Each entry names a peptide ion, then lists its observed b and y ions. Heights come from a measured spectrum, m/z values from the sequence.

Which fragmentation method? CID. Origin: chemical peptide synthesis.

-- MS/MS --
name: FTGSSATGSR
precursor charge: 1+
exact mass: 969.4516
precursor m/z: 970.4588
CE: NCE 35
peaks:
306.145	5 [b3]
319.172	13 [y3]
420.220	11 [y4]
480.209	4 [b5]
491.257	52 [y5]
551.246	33 [b6]
578.289	54 [y6]
652.294	29 [b7]
665.321	18 [y7]
709.315	8 [b8]
722.343	100 [y8]
796.347	40 [b9]
823.390	48 [y9]

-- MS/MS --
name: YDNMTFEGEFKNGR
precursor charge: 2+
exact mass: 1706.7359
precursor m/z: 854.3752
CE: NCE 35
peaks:
279.098	3 [b2]
346.183	12 [y3]
393.140	12 [b3]
474.278	11 [y4]
524.181	3 [b4]
542.265	3 [y9++]
592.788	6 [y10++]
621.347	33 [y5]
625.229	5 [b5]
658.309	10 [y11++]
715.330	100 [y12++]
738.809	4 [b12++]
750.389	7 [y6]
772.297	10 [b6]
807.411	75 [y7]
901.340	5 [b7]
936.453	40 [y8]
1083.522	49 [y9]
1087.404	4 [b9]
1184.569	43 [y10]
1234.472	3 [b10]
1315.610	4 [y11]
1362.567	2 [b11]
1429.653	1 [y12]
1476.610	2 [b12]

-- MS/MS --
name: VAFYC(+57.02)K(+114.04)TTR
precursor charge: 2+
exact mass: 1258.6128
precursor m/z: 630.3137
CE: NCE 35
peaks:
276.167	5 [y2]
318.181	7 [b3]
377.214	7 [y3]
390.195	4 [y5++]
471.727	14 [y6++]
481.245	3 [b4]
545.261	100 [y7++]
580.779	20 [y8++]
619.352	11 [y4]
779.383	38 [y5]
883.413	4 [b6]
942.446	27 [y6]
984.461	3 [b7]
1085.508	3 [b8]
1089.515	9 [y7]

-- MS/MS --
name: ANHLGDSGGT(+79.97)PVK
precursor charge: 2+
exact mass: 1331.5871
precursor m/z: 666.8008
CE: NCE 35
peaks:
246.181	16 [y2]
304.643	1 [b6++]
323.146	29 [b3]
343.234	26 [y3]
420.679	2 [y8++]
436.230	32 [b4]
493.252	7 [b5]
495.687	2 [b10++]
505.731	2 [y10++]
524.248	5 [y4]
544.214	10 [b11++]
574.261	75 [y11++]
581.269	5 [y5]
593.748	6 [b12++]
608.279	55 [b6]
631.282	19 [y12++]
638.291	8 [y6]
695.311	6 [b7]
725.323	30 [y7]
752.332	1 [b8]
809.354	2 [b9]
840.350	7 [y8]
897.371	100 [y9]
990.368	7 [b10]
1010.455	30 [y10]
1087.420	3 [b11]
1147.514	1 [y11]
1186.489	6 [b12]

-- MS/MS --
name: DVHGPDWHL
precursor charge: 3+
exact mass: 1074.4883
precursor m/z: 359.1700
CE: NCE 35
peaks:
132.102	9 [y1]
215.103	9 [b2]
228.124	9 [y3++]
253.622	4 [b5++]
269.161	4 [y2]
285.637	1 [y4++]
311.135	18 [b6++]
334.164	1 [y5++]
352.162	3 [b3]
409.183	4 [b4]
431.204	100 [y7++]
455.240	35 [y3]
472.704	96 [b8++]
480.738	18 [y8++]
506.236	3 [b5]
570.267	10 [y4]

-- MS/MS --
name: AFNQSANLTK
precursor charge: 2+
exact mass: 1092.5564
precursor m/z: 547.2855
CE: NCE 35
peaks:
219.113	18 [b2]
248.160	22 [y2]
333.156	11 [b3]
361.245	14 [y3]
438.233	78 [y8++]
461.214	24 [b4]
475.287	24 [y4]
511.767	21 [y9++]
619.283	7 [b6]
633.357	77 [y6]
733.326	6 [b7]
761.415	35 [y7]
846.410	18 [b8]
875.458	100 [y8]
947.458	14 [b9]

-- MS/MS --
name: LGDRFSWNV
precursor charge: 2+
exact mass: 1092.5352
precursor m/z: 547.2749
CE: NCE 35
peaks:
171.113	1 [b2]
232.129	22 [y2]
286.140	4 [b3]
404.709	2 [y6++]
418.208	16 [y3]
431.714	9 [b7++]
442.241	9 [b4]
462.222	3 [y7++]
488.735	100 [b8++]
490.733	4 [y8++]
505.241	5 [y4]
589.309	15 [b5]
652.309	3 [y5]
676.341	26 [b6]
808.410	5 [y6]
862.421	60 [b7]
923.437	4 [y7]
976.464	13 [b8]
980.458	3 [y8]

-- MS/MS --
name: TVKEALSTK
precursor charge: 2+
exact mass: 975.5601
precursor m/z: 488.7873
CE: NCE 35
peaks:
147.113	3 [y1]
201.123	12 [b2]
248.160	4 [y2]
329.218	3 [b3]
335.193	10 [y3]
365.211	1 [b7++]
388.729	100 [y7++]
415.735	3 [b8++]
438.263	14 [y8++]
448.277	8 [y4]
458.261	15 [b4]
519.314	20 [y5]
529.298	5 [b5]
642.382	8 [b6]
648.356	67 [y6]
729.414	3 [b7]
776.451	84 [y7]
830.462	4 [b8]

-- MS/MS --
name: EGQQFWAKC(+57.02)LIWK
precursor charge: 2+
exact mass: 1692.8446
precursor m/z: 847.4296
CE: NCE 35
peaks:
315.130	9 [b3]
333.192	70 [y2]
443.188	12 [b4]
446.276	12 [y3]
552.805	2 [y8++]
559.360	16 [y4]
568.253	5 [b9++]
590.257	19 [b5]
681.337	26 [b11++]
690.368	5 [y10++]
719.391	60 [y5]
754.398	19 [y11++]
774.377	30 [b12++]
776.336	21 [b6]
782.908	98 [y12++]
918.523	56 [y7]
975.468	7 [b8]
1104.602	100 [y8]
1135.499	5 [b9]
1248.583	21 [b10]
1251.671	37 [y9]
1361.667	91 [b11]
1379.729	12 [y10]
1547.746	9 [b12]

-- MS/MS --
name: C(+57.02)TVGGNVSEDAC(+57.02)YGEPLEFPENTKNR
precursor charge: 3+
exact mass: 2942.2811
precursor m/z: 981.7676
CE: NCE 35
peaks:
361.154	3 [b3]
418.175	1 [b4]
429.725	6 [y7++]
475.197	1 [b5]
503.259	11 [y8++]
518.305	2 [y4]
567.781	2 [y9++]
589.240	2 [b6]
632.347	4 [y5]
672.849	17 [y11++]
688.308	4 [b7]
737.370	3 [y12++]
761.390	2 [y6]
765.881	10 [y13++]
775.340	2 [b8]
847.413	8 [y14++]
858.443	15 [y7]
904.383	4 [b9]
927.428	12 [y15++]
962.947	37 [y16++]
1005.511	9 [y8]
1019.410	2 [b10]
1020.460	13 [y17++]
1084.981	14 [y18++]
1090.447	2 [b11]
1128.497	74 [y19++]
1134.554	4 [y9]
1178.031	23 [y20++]
1235.053	14 [y21++]
1247.638	1 [y10]
1250.478	2 [b12]
1292.074	100 [y23++]
1328.071	1 [b24++]
1341.609	57 [y24++]
1344.691	6 [y11]
1392.132	3 [y25++]
1413.541	2 [b13]
1530.755	1 [y13]
1599.605	6 [b15]

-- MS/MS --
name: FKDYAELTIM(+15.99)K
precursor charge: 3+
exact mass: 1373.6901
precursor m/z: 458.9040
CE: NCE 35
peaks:
147.113	5 [y1]
254.644	10 [y4++]
276.171	7 [b2]
277.634	3 [b4++]
294.148	14 [y2]
311.186	45 [y5++]
313.153	23 [b5++]
375.707	11 [y6++]
377.674	73 [b6++]
391.198	3 [b3]
407.232	41 [y3]
411.225	15 [y7++]
434.216	86 [b7++]
484.740	24 [b8++]
492.757	2 [y8++]
508.280	100 [y4]
541.282	12 [b9++]
550.271	7 [y9++]
554.261	3 [b4]
614.800	20 [b10++]
621.364	55 [y5]
625.298	18 [b5]
750.407	14 [y6]
754.341	36 [b6]
867.425	8 [b7]

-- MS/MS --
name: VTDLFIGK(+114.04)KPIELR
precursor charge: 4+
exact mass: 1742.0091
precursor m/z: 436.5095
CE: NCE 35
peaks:
201.123	7 [b2]
288.203	4 [y2]
314.195	3 [y5++]
316.150	2 [b3]
333.210	2 [y7+++]
352.217	9 [y8+++]
378.242	1 [y6++]
389.912	18 [y9+++]
417.246	2 [y3]
476.629	8 [y11+++]
499.311	5 [y7++]
514.972	48 [y12+++]
527.822	100 [y8++]
530.330	1 [y4]
548.654	69 [y13+++]
558.824	1 [b9++]
576.303	15 [b5]
584.364	36 [y9++]
627.382	3 [y5]
657.898	11 [y10++]
714.440	2 [y11++]